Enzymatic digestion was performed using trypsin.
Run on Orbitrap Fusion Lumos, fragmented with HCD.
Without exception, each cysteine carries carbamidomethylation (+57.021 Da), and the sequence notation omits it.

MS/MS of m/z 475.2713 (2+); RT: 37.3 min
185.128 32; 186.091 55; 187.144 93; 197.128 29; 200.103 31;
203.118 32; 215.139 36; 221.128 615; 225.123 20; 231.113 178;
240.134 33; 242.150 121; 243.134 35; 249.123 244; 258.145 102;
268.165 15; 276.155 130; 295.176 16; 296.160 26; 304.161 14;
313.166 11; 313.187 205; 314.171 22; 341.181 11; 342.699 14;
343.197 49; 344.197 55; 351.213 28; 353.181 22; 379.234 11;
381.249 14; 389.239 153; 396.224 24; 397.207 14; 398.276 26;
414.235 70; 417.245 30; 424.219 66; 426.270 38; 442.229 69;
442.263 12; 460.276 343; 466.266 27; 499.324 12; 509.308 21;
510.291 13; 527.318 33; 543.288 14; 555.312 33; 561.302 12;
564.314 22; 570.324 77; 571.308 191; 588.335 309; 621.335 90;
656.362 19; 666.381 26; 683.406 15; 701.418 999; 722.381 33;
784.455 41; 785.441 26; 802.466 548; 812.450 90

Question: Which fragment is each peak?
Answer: {"y2": 276.155, "y3": 389.239, "y4": 460.276, "y5": 588.335, "y6": 701.418, "y6++": 351.213, "y7": 802.466, "b2": 249.123, "b5": 561.302, "y2-H2O": 258.145, "y4-H2O": 442.263, "y5-H2O": 570.324, "y5-NH3": 571.308, "y6-H2O": 683.406, "y6-NH3++": 342.699, "y7-H2O": 784.455, "y7-NH3": 785.441, "b2-H2O": 231.113, "b3-H2O": 344.197, "b5-H2O": 543.288, "a2": 221.128, "prec-H2O++": 466.266, "int. AL": 185.128, "int. TL-CO": 187.144, "int. TL-H2O": 197.128, "int. QA": 200.103, "int. TL": 215.139, "int. LE-H2O": 225.123, "int. LQ": 242.150, "int. LE": 243.134, "int. ALE-H2O": 296.160, "int. LQA": 313.187, "int. ALE": 314.171, "int. TLQ": 343.197, "int. TLQA": 414.235, "int. LQAL": 426.270, "int. QALE": 442.229}

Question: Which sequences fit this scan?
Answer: FTLQALEK - 99%

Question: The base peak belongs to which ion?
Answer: For m/z 701.418, the assignment is y6: the last 6 residues (LQALEK), charge 1+.

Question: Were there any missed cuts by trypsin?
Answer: Zero.